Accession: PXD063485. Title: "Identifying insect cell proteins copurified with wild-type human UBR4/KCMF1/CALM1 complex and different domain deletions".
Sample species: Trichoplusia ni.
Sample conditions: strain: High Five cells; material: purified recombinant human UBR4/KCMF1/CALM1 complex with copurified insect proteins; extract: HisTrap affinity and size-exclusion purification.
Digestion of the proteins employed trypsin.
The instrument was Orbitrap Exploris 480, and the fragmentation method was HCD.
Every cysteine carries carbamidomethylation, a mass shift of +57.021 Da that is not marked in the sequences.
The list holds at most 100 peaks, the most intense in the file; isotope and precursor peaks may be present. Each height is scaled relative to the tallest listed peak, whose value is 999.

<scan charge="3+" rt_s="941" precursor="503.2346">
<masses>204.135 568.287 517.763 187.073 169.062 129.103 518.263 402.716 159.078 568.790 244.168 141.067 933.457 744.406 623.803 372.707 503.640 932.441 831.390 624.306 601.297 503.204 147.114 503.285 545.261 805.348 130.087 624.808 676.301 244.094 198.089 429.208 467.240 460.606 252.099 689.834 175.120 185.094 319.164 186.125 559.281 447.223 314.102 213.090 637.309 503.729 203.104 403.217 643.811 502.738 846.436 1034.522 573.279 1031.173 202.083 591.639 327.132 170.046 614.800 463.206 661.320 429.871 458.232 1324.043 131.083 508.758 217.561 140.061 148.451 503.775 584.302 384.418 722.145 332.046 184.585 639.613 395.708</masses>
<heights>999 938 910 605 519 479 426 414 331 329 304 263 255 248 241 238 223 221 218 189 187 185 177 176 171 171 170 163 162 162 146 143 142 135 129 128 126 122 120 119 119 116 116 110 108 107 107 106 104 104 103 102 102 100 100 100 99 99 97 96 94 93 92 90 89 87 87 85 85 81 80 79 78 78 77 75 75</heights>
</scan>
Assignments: y(1) 147.114; y(2) 204.135; y(3) 319.164; y(7)++ 402.716; y(8)++ 467.240; y(9) 1034.522; y(9)++ 517.763; y(10)++ 568.287; y(12)++ 661.320; y(13)++ 689.834; b(2) 187.073; b(3) 244.094; y(1)-H2O 129.103; y(1)-NH3 130.087; y(2)-H2O 186.125; y(8)-H2O++ 458.232; y(9)-H2O++ 508.758; y(10)-H2O++ 559.281; y(11)-H2O++ 623.803; b(2)-H2O 169.062; a(2) 159.078; internal-TT-H2O 185.094; internal-TT 203.104; y(7)++ isotope 403.217; y(9)++ isotope 518.263; y(10)++ isotope 568.790; y(11)-H2O++ isotope 624.306; y(11)-H2O++ 2nd isotope 624.808
Best hit: EGGETTETRVEDGK (very high, 99%)
PTMs: none; Chemical formula: C59H98N18O28; Calculated monoisotopic mass: 1506.6798 Da; Error: +1.4 ppm; Bond coverage: 10 of 13; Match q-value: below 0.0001; Protein: Sin3 histone deacetylase corepressor complex component SDS3 isoform X1 (LOC113508796, A0A7E5X3A2); Position in protein: 274-287; Neutral mass: 1506.682 Da